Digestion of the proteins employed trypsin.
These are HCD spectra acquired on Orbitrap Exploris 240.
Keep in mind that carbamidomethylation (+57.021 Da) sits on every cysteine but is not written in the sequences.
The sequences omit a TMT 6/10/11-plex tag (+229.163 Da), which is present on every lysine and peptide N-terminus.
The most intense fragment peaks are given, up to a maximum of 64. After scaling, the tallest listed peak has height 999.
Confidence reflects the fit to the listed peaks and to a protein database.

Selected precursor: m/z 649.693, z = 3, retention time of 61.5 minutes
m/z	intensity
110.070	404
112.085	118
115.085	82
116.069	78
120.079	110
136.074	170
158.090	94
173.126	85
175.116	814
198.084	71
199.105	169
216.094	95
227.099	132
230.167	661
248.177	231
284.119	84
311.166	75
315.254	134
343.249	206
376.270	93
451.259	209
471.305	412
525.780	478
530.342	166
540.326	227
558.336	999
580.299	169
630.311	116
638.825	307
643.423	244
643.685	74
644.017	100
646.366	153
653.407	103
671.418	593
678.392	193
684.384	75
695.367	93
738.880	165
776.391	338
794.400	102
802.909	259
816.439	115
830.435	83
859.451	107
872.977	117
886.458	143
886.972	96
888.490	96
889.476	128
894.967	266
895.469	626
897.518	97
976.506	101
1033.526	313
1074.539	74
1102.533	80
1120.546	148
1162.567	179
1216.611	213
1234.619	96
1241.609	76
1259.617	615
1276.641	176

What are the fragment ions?
112.085,imm R-NH3
136.074,imm Y
158.090,y1-NH3+
175.116,y1+
198.084,int(QS-H2O)
199.105,int(PE-CO)
216.094,int(QS)
227.099,int(PE)
230.167,whole tag
284.119,int(PEG)
315.254,a1+
343.249,b1+
451.259,y3+
471.305,b2+
525.780,y9++
530.342,a3+
540.326,b3-H2O+
558.336,b3+
580.299,y4+
630.311,y11-NH3++
638.825,y11++
643.423,a4+
643.685,parent-H2O+++
644.017,parent-NH3+++
653.407,b4-H2O+
671.418,b4+
684.384,b11++
695.367,y12++
738.880,y13++
776.391,y6-NH3+
794.400,y14-NH3++
802.909,y14++
830.435,b13++
886.972,b14++
888.490,y7-H2O+
889.476,y7-NH3+
897.518,b6+
976.506,y8-NH3+
1033.526,y9-NH3+
1162.567,y10-NH3+
1259.617,y11-NH3+
1276.641,y11+

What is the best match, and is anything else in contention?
{"LQSLPEGSLGREYLR": "near certain"}

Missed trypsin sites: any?
1, on the C-terminal side of R11.

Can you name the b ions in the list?
b1, b2, b3, b4, b6, b11, b13 and b14.

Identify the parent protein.
Ubiquinone biosynthesis protein COQ4 homolog, mitochondrial (Coq4, Q8BGB8), residues 116 to 130.